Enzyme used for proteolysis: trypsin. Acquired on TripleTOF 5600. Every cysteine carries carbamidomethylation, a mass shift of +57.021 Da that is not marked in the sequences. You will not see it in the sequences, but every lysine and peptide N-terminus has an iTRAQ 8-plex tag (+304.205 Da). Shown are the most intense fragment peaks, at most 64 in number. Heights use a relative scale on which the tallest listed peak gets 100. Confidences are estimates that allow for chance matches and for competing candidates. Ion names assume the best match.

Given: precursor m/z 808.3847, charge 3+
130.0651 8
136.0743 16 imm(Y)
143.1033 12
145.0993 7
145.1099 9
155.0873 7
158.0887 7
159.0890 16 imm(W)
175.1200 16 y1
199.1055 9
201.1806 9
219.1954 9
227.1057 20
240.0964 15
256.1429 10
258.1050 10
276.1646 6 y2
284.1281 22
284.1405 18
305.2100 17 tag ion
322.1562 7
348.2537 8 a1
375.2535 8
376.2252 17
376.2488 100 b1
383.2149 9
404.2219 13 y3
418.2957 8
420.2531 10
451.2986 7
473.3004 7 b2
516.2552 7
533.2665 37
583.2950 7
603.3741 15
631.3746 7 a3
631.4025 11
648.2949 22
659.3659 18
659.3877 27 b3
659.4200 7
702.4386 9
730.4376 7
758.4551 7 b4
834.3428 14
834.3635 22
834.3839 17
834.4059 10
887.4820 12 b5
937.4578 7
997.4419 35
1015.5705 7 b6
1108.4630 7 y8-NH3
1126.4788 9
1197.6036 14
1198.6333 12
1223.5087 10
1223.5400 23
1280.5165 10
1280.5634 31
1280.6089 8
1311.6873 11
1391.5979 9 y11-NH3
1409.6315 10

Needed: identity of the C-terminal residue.
Arginine (R).

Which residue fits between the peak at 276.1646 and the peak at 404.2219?
The gap is 128.0573, which matches glutamine (Q), residue mass 128.0586.

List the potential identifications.
1. APWVEQEGPEYWDQQTR (confidence 99%)

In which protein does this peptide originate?
MHC class I antigen (FLAI-H, A0A516V176), residues 73 to 89.

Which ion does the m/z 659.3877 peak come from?
At m/z 659.3877: b3, corresponding to the first 3 residues (APW), charge 1+.

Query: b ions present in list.
b1, b2, b3, b4, b5 and b6.

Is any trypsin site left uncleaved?
None were missed.